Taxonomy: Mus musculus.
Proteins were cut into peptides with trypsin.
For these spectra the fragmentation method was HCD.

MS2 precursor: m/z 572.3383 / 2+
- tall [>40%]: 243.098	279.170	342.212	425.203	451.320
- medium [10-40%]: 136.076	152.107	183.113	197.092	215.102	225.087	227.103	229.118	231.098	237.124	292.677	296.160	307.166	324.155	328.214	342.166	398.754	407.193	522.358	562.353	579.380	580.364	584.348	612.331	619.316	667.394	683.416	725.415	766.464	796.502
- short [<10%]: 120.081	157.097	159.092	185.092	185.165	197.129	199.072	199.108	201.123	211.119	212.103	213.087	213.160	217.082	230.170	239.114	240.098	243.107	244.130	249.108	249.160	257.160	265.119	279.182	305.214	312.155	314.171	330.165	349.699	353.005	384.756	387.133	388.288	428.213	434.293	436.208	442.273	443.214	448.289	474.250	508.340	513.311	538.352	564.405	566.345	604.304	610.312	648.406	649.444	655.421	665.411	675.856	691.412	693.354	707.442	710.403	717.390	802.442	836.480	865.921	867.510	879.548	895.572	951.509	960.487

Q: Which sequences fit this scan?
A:
1) (tmtpro)-HAAVLVET, probability 95%

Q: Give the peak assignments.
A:
y2	249.108
b1	442.273
b2	513.311
b3	584.348
b4	683.416
b4^2	342.212
b5	796.502
b5^2	398.754
b6	895.572
b6^2	448.289
y2-H2O	231.098
y3-H2O	330.165
b4-H2O	665.411
a4	655.421
cleaved tag	305.214

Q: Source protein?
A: CLIP-associating protein 2 (Clasp2, Q8BRT1), residues 257 to 264.

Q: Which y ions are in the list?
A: y2.

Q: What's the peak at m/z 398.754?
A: m/z 398.754: b5^2, the first 5 residues (HAAVL), charge 2+.